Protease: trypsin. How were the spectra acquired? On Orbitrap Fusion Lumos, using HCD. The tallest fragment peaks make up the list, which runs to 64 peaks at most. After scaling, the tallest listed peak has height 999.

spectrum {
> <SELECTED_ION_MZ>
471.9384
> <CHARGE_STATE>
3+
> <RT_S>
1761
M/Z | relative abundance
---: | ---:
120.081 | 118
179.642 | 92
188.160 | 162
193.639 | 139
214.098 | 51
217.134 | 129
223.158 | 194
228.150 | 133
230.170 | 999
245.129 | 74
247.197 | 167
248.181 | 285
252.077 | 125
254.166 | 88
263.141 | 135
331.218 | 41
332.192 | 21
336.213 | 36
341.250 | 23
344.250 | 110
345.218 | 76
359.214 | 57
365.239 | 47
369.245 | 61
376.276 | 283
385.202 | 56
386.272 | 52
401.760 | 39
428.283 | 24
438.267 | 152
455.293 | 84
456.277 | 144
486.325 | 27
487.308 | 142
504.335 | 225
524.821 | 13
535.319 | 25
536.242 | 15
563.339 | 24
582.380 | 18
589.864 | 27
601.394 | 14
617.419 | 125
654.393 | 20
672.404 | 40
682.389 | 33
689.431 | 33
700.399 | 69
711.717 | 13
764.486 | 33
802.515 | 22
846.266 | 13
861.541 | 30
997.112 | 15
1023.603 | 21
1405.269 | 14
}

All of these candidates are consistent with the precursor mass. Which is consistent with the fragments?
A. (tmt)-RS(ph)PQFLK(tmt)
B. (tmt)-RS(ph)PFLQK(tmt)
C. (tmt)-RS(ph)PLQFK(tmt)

(B)

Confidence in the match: 99%
Labelled peaks: imm. F 120.081 | b1(2+) 193.639 | b2-98(2+) 228.150 | intact tag 230.170 | y1 376.276 | b1 386.272 | b2-98 455.293 | y2-18 486.325 | y2-17 487.308 | y2 504.335 | b2-17 536.242 | y3 617.419 | y4 764.486 | y5 861.541